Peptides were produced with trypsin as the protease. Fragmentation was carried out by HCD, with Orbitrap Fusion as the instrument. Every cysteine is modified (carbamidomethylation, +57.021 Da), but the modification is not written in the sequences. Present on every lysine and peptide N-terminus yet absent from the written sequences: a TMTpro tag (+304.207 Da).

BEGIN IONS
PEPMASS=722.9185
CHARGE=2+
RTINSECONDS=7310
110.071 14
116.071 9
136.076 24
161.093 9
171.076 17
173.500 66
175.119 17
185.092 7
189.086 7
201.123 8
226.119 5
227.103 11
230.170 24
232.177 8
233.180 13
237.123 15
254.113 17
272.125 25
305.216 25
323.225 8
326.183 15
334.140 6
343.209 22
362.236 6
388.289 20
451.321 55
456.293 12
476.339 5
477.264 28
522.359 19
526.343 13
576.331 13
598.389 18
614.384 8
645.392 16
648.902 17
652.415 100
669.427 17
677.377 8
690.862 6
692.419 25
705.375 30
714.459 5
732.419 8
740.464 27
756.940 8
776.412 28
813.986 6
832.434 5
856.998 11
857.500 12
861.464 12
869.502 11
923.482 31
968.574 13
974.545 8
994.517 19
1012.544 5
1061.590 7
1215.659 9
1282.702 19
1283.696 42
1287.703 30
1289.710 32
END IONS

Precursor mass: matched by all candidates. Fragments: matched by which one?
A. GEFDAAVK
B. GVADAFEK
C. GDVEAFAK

GDVEAFAK, labeled C.

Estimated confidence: 99%
Annotated peaks: 305.22 is whole tag, 362.24 is b1, 451.32 is y1, 477.26 is b2, 522.36 is y2, 576.33 is b3, 669.43 is y3, 677.38 is a4, 705.38 is b4, 740.46 is y4, 776.41 is b5, 869.50 is y5, 923.48 is b6, 968.57 is y6, 994.52 is b7